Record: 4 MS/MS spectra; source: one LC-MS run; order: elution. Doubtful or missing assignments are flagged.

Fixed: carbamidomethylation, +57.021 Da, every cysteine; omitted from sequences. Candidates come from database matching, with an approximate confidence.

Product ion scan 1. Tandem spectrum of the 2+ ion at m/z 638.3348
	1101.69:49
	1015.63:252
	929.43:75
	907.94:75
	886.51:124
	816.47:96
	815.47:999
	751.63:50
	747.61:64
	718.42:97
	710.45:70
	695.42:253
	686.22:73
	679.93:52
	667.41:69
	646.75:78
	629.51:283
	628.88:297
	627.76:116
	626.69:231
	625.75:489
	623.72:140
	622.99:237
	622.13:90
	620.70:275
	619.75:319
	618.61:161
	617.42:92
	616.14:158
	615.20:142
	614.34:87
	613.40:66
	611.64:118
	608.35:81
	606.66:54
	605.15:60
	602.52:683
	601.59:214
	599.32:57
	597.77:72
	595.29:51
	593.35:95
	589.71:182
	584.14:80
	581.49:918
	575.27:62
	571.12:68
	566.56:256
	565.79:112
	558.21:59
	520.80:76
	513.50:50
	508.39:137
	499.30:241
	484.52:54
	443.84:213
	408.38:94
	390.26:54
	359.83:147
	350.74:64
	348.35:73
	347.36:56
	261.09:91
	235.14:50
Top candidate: IFEAPHPHATR
Assignment confidence: 0.99
Close rivals: none
Precursor error: +2.4 ppm
Explained intensity: 40%
Stretches of unproven order: I1-F2, P7-H8, A9-T10
Ions assigned:
	1101.69:49 = b10
	1015.63:252 = y9
	929.43:75 = b8
	907.94:75 = unassigned
	886.51:124 = y8
	816.47:96 = y7 iso1
	815.47:999 = y7
	751.63:50 = unassigned
	747.61:64 = unassigned
	718.42:97 = y6
	710.45:70 = unassigned
	695.42:253 = b6
	686.22:73 = unassigned
	679.93:52 = unassigned
	667.41:69 = a6
	646.75:78 = unassigned
	629.51:283 = parent-H2O(2+)
	628.88:297 = unassigned
	627.76:116 = unassigned
	626.69:231 = unassigned
	625.75:489 = unassigned
	623.72:140 = unassigned
	622.99:237 = unassigned
	622.13:90 = unassigned
	620.70:275 = unassigned
	619.75:319 = unassigned
	618.61:161 = unassigned
	617.42:92 = unassigned
	616.14:158 = unassigned
	615.20:142 = unassigned
	614.34:87 = unassigned
	613.40:66 = unassigned
	611.64:118 = unassigned
	608.35:81 = unassigned
	606.66:54 = unassigned
	605.15:60 = unassigned
	602.52:683 = unassigned
	601.59:214 = unassigned
	599.32:57 = unassigned
	597.77:72 = unassigned
	595.29:51 = unassigned
	593.35:95 = unassigned
	589.71:182 = unassigned
	584.14:80 = unassigned
	581.49:918 = y5
	575.27:62 = unassigned
	571.12:68 = unassigned
	566.56:256 = unassigned
	565.79:112 = unassigned
	558.21:59 = b5
	520.80:76 = unassigned
	513.50:50 = unassigned
	508.39:137 = y9(2+)
	499.30:241 = unassigned
	484.52:54 = unassigned
	443.84:213 = y8(2+)
	408.38:94 = y7(2+)
	390.26:54 = b3
	359.83:147 = y6(2+)
	350.74:64 = unassigned
	348.35:73 = unassigned
	347.36:56 = y3
	261.09:91 = b2
	235.14:50 = unassigned

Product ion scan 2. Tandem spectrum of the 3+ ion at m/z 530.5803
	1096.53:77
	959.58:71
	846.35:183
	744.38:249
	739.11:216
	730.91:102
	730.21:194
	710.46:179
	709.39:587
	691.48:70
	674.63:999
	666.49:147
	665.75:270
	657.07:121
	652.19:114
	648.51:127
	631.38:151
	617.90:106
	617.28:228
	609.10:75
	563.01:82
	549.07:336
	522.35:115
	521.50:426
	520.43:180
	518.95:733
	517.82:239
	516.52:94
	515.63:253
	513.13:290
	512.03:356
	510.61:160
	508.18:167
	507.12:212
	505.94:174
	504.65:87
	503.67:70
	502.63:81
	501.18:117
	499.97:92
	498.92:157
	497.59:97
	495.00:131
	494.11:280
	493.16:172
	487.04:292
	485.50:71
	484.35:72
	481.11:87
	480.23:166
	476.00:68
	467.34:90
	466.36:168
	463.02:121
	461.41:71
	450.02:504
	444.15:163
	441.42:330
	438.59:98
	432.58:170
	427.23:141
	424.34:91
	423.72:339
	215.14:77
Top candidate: LENHHLHGWCMR
Assignment confidence: 0.99
Close rivals: none
Precursor error: +3.2 ppm
Explained intensity: 43%
Stretches of unproven order: C10-R12
Ions assigned:
	1096.53:77 = y8
	959.58:71 = y7
	846.35:183 = y6
	744.38:249 = b6
	739.11:216 = y11(2+)
	730.91:102 = unassigned
	730.21:194 = unassigned
	710.46:179 = y5 iso1
	709.39:587 = y5
	691.48:70 = y5-H2O
	674.63:999 = y10(2+)
	666.49:147 = unassigned
	665.75:270 = unassigned
	657.07:121 = unassigned
	652.19:114 = y4
	648.51:127 = unassigned
	631.38:151 = b5
	617.90:106 = unassigned
	617.28:228 = y9(2+)
	609.10:75 = unassigned
	563.01:82 = b9(2+)
	549.07:336 = y8(2+)
	522.35:115 = unassigned
	521.50:426 = unassigned
	520.43:180 = unassigned
	518.95:733 = unassigned
	517.82:239 = unassigned
	516.52:94 = unassigned
	515.63:253 = unassigned
	513.13:290 = unassigned
	512.03:356 = unassigned
	510.61:160 = unassigned
	508.18:167 = unassigned
	507.12:212 = unassigned
	505.94:174 = unassigned
	504.65:87 = unassigned
	503.67:70 = unassigned
	502.63:81 = unassigned
	501.18:117 = unassigned
	499.97:92 = unassigned
	498.92:157 = unassigned
	497.59:97 = unassigned
	495.00:131 = unassigned
	494.11:280 = b4
	493.16:172 = y11(3+)
	487.04:292 = unassigned
	485.50:71 = unassigned
	484.35:72 = unassigned
	481.11:87 = unassigned
	480.23:166 = y7(2+)
	476.00:68 = unassigned
	467.34:90 = unassigned
	466.36:168 = unassigned
	463.02:121 = unassigned
	461.41:71 = unassigned
	450.02:504 = y10(3+)
	444.15:163 = unassigned
	441.42:330 = b7(2+)
	438.59:98 = unassigned
	432.58:170 = unassigned
	427.23:141 = unassigned
	424.34:91 = unassigned
	423.72:339 = y6(2+)
	215.14:77 = a2

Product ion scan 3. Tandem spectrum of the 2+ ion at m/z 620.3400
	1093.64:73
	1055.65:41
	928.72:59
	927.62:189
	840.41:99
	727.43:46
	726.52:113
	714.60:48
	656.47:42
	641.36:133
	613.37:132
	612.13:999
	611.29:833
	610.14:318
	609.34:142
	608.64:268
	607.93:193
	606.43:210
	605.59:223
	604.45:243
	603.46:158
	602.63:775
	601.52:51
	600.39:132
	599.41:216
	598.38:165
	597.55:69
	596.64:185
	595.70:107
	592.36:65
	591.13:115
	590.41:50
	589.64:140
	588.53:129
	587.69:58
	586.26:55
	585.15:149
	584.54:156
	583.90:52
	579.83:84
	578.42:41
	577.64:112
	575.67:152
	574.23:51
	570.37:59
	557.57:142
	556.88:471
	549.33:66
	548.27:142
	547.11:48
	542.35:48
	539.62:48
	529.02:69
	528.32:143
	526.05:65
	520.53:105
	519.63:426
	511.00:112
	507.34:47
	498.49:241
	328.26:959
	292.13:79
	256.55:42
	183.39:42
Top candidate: ALQSNISELHK
Assignment confidence: 0.95
Close rivals: none
Precursor error: +2.9 ppm
Explained intensity: 18%
Stretches of unproven order: I6-S7, E8-H10
Ions assigned:
	1093.64:73 = b10
	1055.65:41 = y9
	928.72:59 = y8 iso1
	927.62:189 = y8
	840.41:99 = y7
	727.43:46 = y6 iso1
	726.52:113 = y6
	714.60:48 = b7
	656.47:42 = unassigned
	641.36:133 = unassigned
	613.37:132 = unassigned
	612.13:999 = unassigned
	611.29:833 = parent-H2O(2+)
	610.14:318 = unassigned
	609.34:142 = b6-H2O
	608.64:268 = unassigned
	607.93:193 = unassigned
	606.43:210 = unassigned
	605.59:223 = unassigned
	604.45:243 = unassigned
	603.46:158 = unassigned
	602.63:775 = unassigned
	601.52:51 = unassigned
	600.39:132 = unassigned
	599.41:216 = unassigned
	598.38:165 = unassigned
	597.55:69 = unassigned
	596.64:185 = unassigned
	595.70:107 = unassigned
	592.36:65 = unassigned
	591.13:115 = unassigned
	590.41:50 = unassigned
	589.64:140 = unassigned
	588.53:129 = unassigned
	587.69:58 = unassigned
	586.26:55 = unassigned
	585.15:149 = y10(2+)
	584.54:156 = unassigned
	583.90:52 = unassigned
	579.83:84 = unassigned
	578.42:41 = unassigned
	577.64:112 = unassigned
	575.67:152 = unassigned
	574.23:51 = unassigned
	570.37:59 = unassigned
	557.57:142 = unassigned
	556.88:471 = unassigned
	549.33:66 = unassigned
	548.27:142 = unassigned
	547.11:48 = unassigned
	542.35:48 = unassigned
	539.62:48 = unassigned
	529.02:69 = unassigned
	528.32:143 = y9(2+)
	526.05:65 = unassigned
	520.53:105 = unassigned
	519.63:426 = unassigned
	511.00:112 = unassigned
	507.34:47 = unassigned
	498.49:241 = unassigned
	328.26:959 = unassigned
	292.13:79 = unassigned
	256.55:42 = unassigned
	183.39:42 = unassigned

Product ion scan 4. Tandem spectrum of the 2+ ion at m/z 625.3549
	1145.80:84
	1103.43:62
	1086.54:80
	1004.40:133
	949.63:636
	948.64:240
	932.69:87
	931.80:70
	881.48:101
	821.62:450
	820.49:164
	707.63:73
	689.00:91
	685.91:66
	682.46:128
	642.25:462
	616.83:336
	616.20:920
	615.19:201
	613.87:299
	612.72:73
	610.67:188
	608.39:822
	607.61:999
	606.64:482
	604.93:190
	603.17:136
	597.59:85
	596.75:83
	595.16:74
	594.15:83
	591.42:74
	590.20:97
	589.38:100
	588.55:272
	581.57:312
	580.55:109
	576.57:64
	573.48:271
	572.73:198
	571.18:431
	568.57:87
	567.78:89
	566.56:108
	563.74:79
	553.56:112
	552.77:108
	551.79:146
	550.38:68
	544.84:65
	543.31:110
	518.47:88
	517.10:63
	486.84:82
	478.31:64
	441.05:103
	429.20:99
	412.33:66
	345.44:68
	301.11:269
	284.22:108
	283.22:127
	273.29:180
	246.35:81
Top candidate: no confident match

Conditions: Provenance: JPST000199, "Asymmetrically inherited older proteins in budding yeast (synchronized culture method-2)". Origin (species): Saccharomyces cerevisiae. Recorded for this sample: run type: fraction series; material: daughter cells; time: one synchronized cell cycle from virgin G1 cells; fraction: 17. Digest: trypsin. Analysis was carried out on LTQ Orbitrap. Fragments were measured at unit resolution, so match them within 0.5 m/z.